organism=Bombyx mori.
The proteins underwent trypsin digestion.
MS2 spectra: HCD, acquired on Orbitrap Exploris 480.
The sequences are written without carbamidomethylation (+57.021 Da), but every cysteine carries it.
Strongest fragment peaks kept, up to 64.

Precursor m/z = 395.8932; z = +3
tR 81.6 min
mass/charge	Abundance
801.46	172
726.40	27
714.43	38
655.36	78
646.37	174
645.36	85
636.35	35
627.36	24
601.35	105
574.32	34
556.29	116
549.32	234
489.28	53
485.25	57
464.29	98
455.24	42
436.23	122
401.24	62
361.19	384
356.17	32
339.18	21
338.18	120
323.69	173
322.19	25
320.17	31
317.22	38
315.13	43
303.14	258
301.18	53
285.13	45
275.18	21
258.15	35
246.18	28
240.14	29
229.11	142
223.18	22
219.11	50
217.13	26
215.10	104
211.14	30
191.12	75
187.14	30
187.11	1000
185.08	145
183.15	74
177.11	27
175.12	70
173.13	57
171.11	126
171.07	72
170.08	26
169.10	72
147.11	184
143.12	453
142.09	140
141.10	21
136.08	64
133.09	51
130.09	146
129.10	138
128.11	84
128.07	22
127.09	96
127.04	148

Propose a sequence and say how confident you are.
- DVAVSLHFAVK (very strong, 99%)

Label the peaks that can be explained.
187.11 a2; 147.11 y1; 801.46 y7; 130.09 y1-NH3; 129.10 y1-H2O; 338.18 int(SLH); 601.35 y5; 215.10 b2; 464.29 y4; 401.24 y7^2; 485.25 int(SLHF); 301.18 y5^2; 455.24 int(HFAV); 317.22 y3; 714.43 y6; 258.15 a3; 356.17 int(HFA); 320.17 int(SLH-H2O); 246.18 y2

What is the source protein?
Estrogen sulfotransferase (733034, Q1HPJ5), residues 171 to 181; it is shared, with other genes numbering 3.

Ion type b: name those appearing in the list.
b2.